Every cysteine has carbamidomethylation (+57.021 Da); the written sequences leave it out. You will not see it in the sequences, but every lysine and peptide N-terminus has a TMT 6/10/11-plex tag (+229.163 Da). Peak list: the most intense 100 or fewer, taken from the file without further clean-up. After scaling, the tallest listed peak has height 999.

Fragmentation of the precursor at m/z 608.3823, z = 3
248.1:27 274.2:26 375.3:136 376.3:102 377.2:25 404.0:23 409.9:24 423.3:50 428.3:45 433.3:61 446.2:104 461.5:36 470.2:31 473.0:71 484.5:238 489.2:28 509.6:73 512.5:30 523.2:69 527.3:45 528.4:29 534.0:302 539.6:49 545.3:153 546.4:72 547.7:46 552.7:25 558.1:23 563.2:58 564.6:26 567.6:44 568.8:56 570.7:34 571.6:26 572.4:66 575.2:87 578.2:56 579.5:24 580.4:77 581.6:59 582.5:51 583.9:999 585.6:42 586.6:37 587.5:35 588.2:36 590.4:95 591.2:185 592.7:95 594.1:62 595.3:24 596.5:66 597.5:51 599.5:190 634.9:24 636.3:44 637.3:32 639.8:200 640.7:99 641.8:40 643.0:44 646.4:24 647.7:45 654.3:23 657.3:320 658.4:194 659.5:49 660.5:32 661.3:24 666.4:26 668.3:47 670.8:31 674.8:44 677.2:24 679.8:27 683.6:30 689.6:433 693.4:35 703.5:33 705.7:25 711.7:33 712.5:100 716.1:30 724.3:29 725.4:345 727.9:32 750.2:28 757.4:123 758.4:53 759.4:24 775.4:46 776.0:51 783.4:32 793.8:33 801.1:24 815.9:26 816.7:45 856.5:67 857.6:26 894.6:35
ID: ASGLVPNVVVLVATVR
P(correct): 0.99
Close rivals: -
Calculated monoisotopic mass: 1822.1243 Da; Precursor error: +0.4 ppm; Bonds covered: 8 of 15; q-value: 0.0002; Species: Homo sapiens; Order not shown by the fragments: A1-V5, P6-V8, V15-R16
Fragment annotation: 274.2 y2 +VR, 375.3 y3 +T, 446.2 y4 +A, 545.3 y5 +V, 658.4 y6 +L, 757.4 y7 +V, 856.5 y8 +V, 657.3 b5, 484.5 b8++ +PNV, 534.0 b9++ +V, 639.8 b11++ +VL, 689.6 b12++ +V, 725.4 b13++ +A, 546.4 y5 iso1, 659.5 y6 iso1, 758.4 y7 iso1, 857.6 y8 iso1

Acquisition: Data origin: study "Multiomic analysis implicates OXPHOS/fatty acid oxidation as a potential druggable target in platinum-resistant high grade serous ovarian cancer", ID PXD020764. The sample was taken from Homo sapiens. The sample: material: cells; health: high grade serous ovarian cancer; extract: acetyl-lysine peptide enrichment (acetylome); multiplexed conditions: cell line pairs (platinum-sensitive and resistant), carboplatin 8 h, 24 h or vehicle, plus bridge channel. The enzyme used for digestion was trypsin. Fragmentation: CID; instrument: Orbitrap Fusion. Fragments were measured at unit resolution, so match them within 0.5 m/z.